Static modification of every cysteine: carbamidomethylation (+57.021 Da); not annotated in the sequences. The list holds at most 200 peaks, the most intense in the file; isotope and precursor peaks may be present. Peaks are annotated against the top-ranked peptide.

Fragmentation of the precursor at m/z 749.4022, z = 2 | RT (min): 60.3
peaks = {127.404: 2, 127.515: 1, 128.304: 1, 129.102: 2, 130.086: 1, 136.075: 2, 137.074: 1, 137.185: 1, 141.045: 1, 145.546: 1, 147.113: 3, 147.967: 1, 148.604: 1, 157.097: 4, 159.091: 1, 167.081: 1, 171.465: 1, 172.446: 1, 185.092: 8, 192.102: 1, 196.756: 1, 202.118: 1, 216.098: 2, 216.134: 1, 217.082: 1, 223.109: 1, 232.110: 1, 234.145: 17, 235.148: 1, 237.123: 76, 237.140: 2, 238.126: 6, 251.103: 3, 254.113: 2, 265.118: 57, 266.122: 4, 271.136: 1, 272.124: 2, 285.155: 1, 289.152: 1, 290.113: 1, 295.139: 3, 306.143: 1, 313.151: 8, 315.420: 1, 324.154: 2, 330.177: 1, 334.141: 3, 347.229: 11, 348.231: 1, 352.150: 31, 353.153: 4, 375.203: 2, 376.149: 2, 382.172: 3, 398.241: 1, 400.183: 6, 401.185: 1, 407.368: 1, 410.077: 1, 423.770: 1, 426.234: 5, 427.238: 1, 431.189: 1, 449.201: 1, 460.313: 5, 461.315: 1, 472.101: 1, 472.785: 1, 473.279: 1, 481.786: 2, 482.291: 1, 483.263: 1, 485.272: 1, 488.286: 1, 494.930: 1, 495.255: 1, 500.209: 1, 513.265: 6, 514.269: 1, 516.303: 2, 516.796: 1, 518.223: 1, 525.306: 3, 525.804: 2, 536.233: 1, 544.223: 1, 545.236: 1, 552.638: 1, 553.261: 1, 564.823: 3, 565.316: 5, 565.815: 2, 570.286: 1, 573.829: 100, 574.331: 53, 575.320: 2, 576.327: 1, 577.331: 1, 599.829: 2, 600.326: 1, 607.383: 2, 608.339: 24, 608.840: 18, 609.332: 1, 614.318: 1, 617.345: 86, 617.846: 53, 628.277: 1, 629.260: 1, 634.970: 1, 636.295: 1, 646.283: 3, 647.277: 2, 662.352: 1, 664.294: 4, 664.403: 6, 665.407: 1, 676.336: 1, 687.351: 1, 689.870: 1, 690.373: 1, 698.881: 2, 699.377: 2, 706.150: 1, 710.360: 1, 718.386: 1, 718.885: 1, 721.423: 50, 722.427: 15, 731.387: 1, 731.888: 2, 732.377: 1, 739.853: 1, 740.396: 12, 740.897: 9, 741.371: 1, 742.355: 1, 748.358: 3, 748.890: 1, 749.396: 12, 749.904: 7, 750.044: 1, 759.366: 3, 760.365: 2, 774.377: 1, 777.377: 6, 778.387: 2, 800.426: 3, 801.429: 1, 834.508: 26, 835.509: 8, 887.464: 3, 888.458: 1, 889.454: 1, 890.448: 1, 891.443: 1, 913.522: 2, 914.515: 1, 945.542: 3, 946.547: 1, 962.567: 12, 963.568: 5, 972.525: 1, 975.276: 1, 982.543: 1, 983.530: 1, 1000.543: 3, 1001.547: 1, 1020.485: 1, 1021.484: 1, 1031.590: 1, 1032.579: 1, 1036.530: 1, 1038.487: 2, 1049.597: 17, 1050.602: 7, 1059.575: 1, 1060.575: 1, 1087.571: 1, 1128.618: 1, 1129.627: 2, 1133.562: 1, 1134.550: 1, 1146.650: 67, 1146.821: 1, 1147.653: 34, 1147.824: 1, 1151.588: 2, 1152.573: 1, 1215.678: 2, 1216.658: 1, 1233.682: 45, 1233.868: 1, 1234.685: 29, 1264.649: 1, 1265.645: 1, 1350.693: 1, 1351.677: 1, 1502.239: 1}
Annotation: 147.113 is y1 +K, 234.145 is y2 +S, 347.229 is y3 +L, 460.313 is y4 +I, 607.383 is y5 +F, 664.403 is y6 +G, 721.423 is y7 +G, 834.508 is y8 +I, 962.567 is y9 +Q, 481.786 is y9++, 1049.597 is y10 +S, 525.306 is y10++, 1146.650 is y11 +P, 573.829 is y11++, 1233.682 is y12 +S, 617.345 is y12++, 698.881 is y13++ +Y, 265.118 is b2 +TY, 352.150 is b3 +S, 449.201 is b4 +P, 536.233 is b5 +S, 664.294 is b6 +Q, 777.377 is b7 +I, 1038.487 is b10 +GGF, 1264.649 is b12 +IL, 1351.677 is b13 +S, 129.102 is y1-H2O, 130.086 is y1-NH3, 216.134 is y2-H2O, 945.542 is y9-NH3, 472.785 is y9-H2O++, 1031.590 is y10-H2O, 1032.579 is y10-NH3, 1129.627 is y11-NH3, 564.823 is y11-H2O++, 565.316 is y11-NH3++, 1215.678 is y12-H2O, 1216.658 is y12-NH3, 608.339 is y12-H2O++, 689.870 is y13-H2O++, 334.141 is b3-H2O, 431.189 is b4-H2O, 518.223 is b5-H2O, 646.283 is b6-H2O, 759.366 is b7-H2O, 1020.485 is b10-H2O, 1133.562 is b11-H2O, 1134.550 is b11-NH3, 237.123 is a2, 324.154 is a3, 636.295 is a6, 740.396 is p-H2O++, 749.396 is p++, 157.097 is internal SP-CO, 167.081 is internal SP-H2O, 185.092 is internal SP, 216.098 is internal SQ, 223.109 is internal YS-CO, 251.103 is internal YS, 254.113 is internal SPS-H2O, 272.124 is internal SPS, 295.139 is internal PSQ-H2O, 313.151 is internal PSQ, 375.203 is internal IGGF, 400.183 is internal SPSQ, 426.234 is internal PSQI, 136.075 is imm(Y), 235.148 is y2 iso1, 238.126 is a2 iso1, 266.122 is b2 iso1, 348.231 is y3 iso1, 353.153 is b3 iso1, 401.185 is internal SPSQ iso1, 427.238 is internal PSQI iso1, 461.315 is y4 iso1, 482.291 is y9++ iso1, 525.804 is y10++ iso1, 565.815 is y11-NH3++ iso1, 574.331 is y11++ iso1, 608.840 is y12-H2O++ iso1, 617.846 is y12++ iso1, 665.407 is y6 iso1, 690.373 is y13-H2O++ iso1, 699.377 is y13++ iso1, 722.427 is y7 iso1, 740.897 is p-H2O++ iso1, 749.904 is p++ iso1, 760.365 is b7-H2O iso1, 778.387 is b7 iso1, 835.509 is y8 iso1, 946.547 is y9-NH3 iso1, 963.568 is y9 iso1, 1021.484 is b10-H2O iso1, 1050.602 is y10 iso1, 1147.653 is y11 iso1, 1234.685 is y12 iso1, 1265.645 is b12 iso1
First choice: TYSPSQIGGFILSK (almost certain)
PTMs: none; Share of listed intensity explained: 90%; Bond coverage: 13 of 13; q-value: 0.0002; Precursor neutral mass: 1496.790 Da; Residues the ladder does not order: none

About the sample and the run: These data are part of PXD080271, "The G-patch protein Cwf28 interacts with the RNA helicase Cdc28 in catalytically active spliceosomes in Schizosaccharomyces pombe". Sampled organism(s): Schizosaccharomyces pombe. The sample: strain: h- cwf28-TAP::KanMX4; genotype: Cwf28 C-terminally TAP-tagged; material: tandem affinity purification eluate from cells; treatment: bait: Cwf28-TAP; medium: YE + 5S, 32 °C; extract: tandem affinity purification, tryptic digest. enzyme=trypsin. Spectra were acquired by HCD fragmentation; the instrument was LTQ Orbitrap Elite.